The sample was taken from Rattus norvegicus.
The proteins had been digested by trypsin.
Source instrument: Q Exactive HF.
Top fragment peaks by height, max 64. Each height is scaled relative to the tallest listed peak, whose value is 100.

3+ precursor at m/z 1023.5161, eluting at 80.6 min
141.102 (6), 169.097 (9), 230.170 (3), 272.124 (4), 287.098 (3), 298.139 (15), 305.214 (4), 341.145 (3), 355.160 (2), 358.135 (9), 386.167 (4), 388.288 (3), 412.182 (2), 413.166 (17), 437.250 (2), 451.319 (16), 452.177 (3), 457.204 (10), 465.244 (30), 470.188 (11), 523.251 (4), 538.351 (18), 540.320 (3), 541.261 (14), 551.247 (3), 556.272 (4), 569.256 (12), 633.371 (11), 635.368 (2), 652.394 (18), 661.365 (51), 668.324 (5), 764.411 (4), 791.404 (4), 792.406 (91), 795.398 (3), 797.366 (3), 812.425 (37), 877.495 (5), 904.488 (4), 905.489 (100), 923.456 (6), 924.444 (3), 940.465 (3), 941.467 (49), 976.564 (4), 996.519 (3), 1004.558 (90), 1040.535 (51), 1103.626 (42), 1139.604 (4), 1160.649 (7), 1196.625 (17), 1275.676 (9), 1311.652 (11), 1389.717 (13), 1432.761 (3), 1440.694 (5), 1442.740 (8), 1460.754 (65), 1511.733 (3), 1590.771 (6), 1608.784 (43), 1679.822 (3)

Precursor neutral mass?
3067.526 Da, obtained as 3 × (m/z − 1.00728).

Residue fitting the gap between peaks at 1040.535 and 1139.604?
Measured gap 99.069 versus residue mass 99.068: a match to valine (V).

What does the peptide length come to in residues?
Number of residues: 23.

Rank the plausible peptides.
{"[+304.2071]-C[+57.0215]PVMLVVGDNAPAEDGVVEC[+57.0215]NSK[+304.2071]": "99%"}

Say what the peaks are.
mz,ion
451.32,y1
538.35,y2
652.39,y3
812.43,y4
941.47,y5
1040.54,y6
1139.60,y7
1196.63,y8
1311.65,y9
1440.69,y10
1511.73,y11
1608.78,y12
1679.82,y13
465.24,b1
661.37,b3
792.41,b4
905.49,b5
1004.56,b6
1103.63,b7
1160.65,b8
1275.68,b9
1389.72,b10
1460.75,b11
635.37,y3-NH3
795.40,y4-NH3
923.46,y5-H2O
924.44,y5-NH3
1590.77,y12-H2O
1442.74,b11-H2O
437.25,a1
633.37,a3
764.41,a4
877.50,a5
976.56,a6
1432.76,a11
141.10,internal-AP-CO
169.10,internal-AP
272.12,internal-VGD
287.10,internal-GDN
298.14,internal-PAE
358.14,internal-GDNA
386.17,internal-VGDN
413.17,internal-PAED
470.19,internal-PAEDG
540.32,internal-PVMLV
569.26,internal-PAEDGV
305.21,intact tag

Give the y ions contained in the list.
y1, y2, y3, y4, y5, y6, y7, y8, y9, y10, y11, y12 and y13.

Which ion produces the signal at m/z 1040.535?
The signal at m/z 1040.535 corresponds to y6, namely the last 6 residues (VECNSK), charge 1+.

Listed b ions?
b1, b3, b4, b5, b6, b7, b8, b9, b10 and b11.

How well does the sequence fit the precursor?
theoretical_mz=1023.5164; error=-0.3 ppm.